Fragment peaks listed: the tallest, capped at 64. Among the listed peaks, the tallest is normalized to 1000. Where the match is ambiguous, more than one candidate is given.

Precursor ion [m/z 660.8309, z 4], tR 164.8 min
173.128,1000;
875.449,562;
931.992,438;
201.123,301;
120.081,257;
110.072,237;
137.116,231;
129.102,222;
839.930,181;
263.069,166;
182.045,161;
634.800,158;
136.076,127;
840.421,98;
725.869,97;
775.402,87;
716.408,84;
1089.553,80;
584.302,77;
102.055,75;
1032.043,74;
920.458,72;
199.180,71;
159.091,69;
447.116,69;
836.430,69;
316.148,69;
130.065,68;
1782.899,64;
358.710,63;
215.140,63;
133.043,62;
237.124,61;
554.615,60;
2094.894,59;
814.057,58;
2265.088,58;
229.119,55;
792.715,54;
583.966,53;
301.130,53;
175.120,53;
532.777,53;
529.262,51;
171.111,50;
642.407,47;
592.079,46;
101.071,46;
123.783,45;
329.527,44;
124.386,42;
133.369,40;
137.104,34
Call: SLDM(ox)DSIIAEVKAQYEDIANRSR (99%)
PTMs: oxidation on M4
Matched intensity: 58%
Bond coverage: 11 of 22
Source protein: Keratin, type II cytoskeletal 8 (KRT8, P05787)
Protein's organism: Homo sapiens
Matched peaks: imm(Q) 101.071 | imm(E) 102.055 | imm(Y) 136.076 | a2 173.128 | y1 175.120 | b2 201.123 | LD internal 229.119 | DM(ox) internal 263.069 | b3 316.148 | y6++ 358.710 | y15+++ 583.966 | y15+++ iso1 584.302 | y6 716.408 | y12++ 725.869 | y13++ 775.402 | y21+++ 814.057 | y14++ 839.930 | y15++ 875.449 | y16++ 931.992 | y18++ 1032.043 | y19++ 1089.553

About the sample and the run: Material from Homo sapiens was analysed. Experimental condition: material: FFPE prostate tissue; extract: whole cell protein extract; method: super-SILAC spike-in, SAX fractionation, Q Exactive. Digestion: trypsin. The data were collected using HCD fragmentation.